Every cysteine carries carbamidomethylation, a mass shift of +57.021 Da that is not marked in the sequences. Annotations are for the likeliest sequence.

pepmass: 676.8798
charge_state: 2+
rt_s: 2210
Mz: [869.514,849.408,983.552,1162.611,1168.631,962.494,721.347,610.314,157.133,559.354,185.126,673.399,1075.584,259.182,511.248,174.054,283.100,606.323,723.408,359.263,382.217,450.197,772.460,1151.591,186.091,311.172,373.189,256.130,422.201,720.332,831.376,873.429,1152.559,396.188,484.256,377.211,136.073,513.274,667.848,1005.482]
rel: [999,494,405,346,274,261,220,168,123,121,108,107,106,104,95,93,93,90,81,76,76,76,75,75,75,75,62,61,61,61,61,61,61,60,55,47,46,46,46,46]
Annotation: 359.263 -> y3, 559.354 -> y5, 673.399 -> y6, 772.460 -> y7, 869.514 -> y8, 983.552 -> y9, 1168.631 -> y11, 185.126 -> b2, 484.256 -> b5, 1151.591 -> y11-NH3, 157.133 -> a2, 311.172 -> internal NPV
Best candidate: ALGQNPVNAEVLK (very high)
PTMs: none | Molecular formula: C59H101N17O19 | Calculated monoisotopic mass: 1351.7460 Da | Matched intensity: 45% | Backbone bonds with an ion: 7 of 12 | Residues whose order the peaks leave open: A1-L2, G3-Q4, A9-E10, V11-K13

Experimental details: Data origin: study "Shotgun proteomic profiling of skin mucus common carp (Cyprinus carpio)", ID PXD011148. Source organism: Cyprinus carpio. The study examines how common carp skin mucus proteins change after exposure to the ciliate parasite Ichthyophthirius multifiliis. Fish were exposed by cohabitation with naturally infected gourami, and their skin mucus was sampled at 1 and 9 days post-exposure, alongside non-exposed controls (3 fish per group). Sample details: material: skin mucus; treatment: Ichthyophthirius multifiliis exposure by cohabitation; time: 1 day post-exposure; group: exposed 1 day. The enzyme used for digestion was trypsin. Which instrument? TripleTOF 5600.